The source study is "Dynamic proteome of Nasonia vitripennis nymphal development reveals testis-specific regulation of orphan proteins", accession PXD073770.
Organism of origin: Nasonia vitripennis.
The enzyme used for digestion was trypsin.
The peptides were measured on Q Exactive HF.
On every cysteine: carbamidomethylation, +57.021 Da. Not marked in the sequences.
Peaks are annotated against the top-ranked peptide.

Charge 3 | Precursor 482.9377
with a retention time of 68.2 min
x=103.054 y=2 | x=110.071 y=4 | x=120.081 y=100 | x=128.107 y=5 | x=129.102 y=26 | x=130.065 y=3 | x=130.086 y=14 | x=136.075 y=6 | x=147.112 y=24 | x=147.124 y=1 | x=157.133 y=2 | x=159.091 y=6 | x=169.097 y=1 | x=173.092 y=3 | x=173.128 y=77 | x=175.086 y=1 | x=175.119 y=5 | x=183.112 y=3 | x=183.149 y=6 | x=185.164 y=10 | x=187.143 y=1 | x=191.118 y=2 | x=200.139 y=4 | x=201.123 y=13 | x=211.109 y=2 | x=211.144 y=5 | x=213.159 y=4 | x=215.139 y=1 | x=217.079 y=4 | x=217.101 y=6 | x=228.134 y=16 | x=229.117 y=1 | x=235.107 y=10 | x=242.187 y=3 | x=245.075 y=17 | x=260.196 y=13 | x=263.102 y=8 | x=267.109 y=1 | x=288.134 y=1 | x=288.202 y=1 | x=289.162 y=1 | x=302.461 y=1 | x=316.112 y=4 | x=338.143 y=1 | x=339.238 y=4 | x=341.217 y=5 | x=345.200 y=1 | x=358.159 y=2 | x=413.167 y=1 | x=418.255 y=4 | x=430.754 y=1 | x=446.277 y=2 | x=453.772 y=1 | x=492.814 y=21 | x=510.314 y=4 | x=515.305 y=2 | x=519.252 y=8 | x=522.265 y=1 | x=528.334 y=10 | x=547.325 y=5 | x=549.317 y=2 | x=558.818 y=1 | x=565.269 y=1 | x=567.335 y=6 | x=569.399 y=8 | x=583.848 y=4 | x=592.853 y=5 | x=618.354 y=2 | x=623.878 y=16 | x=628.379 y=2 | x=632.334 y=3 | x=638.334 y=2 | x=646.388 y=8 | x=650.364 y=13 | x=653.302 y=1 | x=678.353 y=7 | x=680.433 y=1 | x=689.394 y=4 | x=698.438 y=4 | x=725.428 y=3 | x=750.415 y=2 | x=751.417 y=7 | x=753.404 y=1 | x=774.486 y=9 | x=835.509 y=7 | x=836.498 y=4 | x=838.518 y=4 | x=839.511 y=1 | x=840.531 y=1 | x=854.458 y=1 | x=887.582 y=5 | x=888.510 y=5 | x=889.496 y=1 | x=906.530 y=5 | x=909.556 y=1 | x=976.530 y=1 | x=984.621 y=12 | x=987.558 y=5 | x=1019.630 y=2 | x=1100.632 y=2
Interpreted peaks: 120.08 is immonium F, 173.13 is internal-VT-CO, 129.10 is y1-H2O, 147.11 is y1, 492.81 is y8++, 245.08 is internal-DE, 130.09 is y1-NH3, 260.20 is y2, 650.36 is y11++, 201.12 is internal-VT, 984.62 is y8, 235.11 is a2, 528.33 is y9++, 774.49 is y6, 263.10 is b2, 646.39 is y5, 183.15 is internal-PL-CO, 159.09 is immonium W, 547.33 is y4, 211.14 is internal-PL, 592.85 is y10++, 583.85 is y10-H2O++, 217.08 is internal-DE-CO, 316.11 is internal-DEA, 339.24 is internal-PLK, 183.11 is internal-VT-H2O, 725.43 is internal-PLKVTW, 242.19 is y2-H2O, 628.38 is y5-H2O, 446.28 is y3, 288.13 is internal-TW, 169.10 is internal-AP, 413.17 is internal-DEAP
Best candidate: FDEAPLKVTWLK
Assignment confidence: 99%
Modifications: none; Formula: C70H107N15O18; Calculated monoisotopic mass: 1445.7919 Da; Precursor error: -0.4 ppm; Matched intensity: 66%; Backbone bonds with an ion: 10 of 11; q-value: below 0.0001; Observed mass: 1445.791 Da; Residues whose order the peaks leave open: P5-L6